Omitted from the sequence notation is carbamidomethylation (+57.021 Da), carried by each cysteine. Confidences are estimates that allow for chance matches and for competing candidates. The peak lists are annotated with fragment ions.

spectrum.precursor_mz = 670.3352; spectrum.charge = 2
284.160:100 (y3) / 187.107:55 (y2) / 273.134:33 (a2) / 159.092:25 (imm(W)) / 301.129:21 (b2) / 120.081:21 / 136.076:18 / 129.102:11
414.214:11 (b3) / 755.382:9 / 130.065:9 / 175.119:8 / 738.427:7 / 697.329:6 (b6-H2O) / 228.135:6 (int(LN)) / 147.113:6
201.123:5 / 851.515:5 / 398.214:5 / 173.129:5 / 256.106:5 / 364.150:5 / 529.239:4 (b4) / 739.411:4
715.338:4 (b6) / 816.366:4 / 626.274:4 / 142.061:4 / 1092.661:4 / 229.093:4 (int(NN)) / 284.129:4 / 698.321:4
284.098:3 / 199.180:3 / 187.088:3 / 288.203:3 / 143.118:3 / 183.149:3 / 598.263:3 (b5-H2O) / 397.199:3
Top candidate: NWIDSVLNNPPA
Estimated probability: 0.99
Competing matches: none close
PTMs: none | Molecular formula: C60H90N16O19 | Theoretical neutral mass: 1338.6568 Da | Error: -0.7 ppm

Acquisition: The protease used was trypsin. Recorded with HCD fragmentation (instrument: Q Exactive HF).